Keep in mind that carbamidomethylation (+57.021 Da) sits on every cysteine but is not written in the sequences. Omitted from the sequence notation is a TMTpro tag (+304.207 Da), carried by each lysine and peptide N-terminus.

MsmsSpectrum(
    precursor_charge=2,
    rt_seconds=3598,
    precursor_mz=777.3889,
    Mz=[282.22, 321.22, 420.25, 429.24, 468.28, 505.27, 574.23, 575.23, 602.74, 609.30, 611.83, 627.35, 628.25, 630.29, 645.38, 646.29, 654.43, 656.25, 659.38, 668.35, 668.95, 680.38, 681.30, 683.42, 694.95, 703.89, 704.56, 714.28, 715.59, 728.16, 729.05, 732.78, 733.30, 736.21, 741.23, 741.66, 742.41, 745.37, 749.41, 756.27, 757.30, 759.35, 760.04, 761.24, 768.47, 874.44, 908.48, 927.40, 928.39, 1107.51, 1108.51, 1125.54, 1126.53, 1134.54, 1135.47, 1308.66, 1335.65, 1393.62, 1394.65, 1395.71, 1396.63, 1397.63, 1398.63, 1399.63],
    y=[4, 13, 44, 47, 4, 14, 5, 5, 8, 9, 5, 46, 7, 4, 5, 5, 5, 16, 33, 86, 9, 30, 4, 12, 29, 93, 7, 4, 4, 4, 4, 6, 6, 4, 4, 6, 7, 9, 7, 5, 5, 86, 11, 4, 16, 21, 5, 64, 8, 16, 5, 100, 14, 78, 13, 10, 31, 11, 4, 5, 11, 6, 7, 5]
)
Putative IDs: {"DPELDAYAEAR": "confident"}
Mods: only the fixed ones | Formula: C61[13C]7H105N15[15N]2O24 | Theoretical neutral mass: 1552.7694 Da | Precursor mass error: -4.0 ppm | Backbone bonds with an ion: 7 of 10 | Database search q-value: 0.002 | Protein match: Putative integral membrane protein (KY5_2710, A0A291Q851) | Residues: 612-622 | Species: Streptomyces formicae | Order not shown by the fragments: P2-E3, A8-E9, A10-R11
Identified fragments:
- y(5), 609.30
- y(6), 680.38
- y(8), 908.48
- y(10), 1134.54
- b(1), 420.25
- b(3), 646.29
- b(4), 759.35
- b(5), 874.44
- b(7), 1108.51
- b(9), 1308.66
- y(4)-17, 429.24
- b(4)-17, 742.41
- b(6)-18, 927.40
- parent-18^2, 768.47
- y(6) 13C, 681.30
- b(6)-18 13C, 928.39
- y(10) 13C, 1135.47

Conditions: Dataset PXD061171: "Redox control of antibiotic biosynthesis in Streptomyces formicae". Source species: Streptomyces formicae. The sample: material: whole-cell biomass; medium: SFM agar; time: 5 days growth. Proteins were proteolysed with trypsin. Instrument and fragmentation method: Orbitrap Eclipse, CID. Fragments were measured at unit resolution, so match them within 0.5 m/z.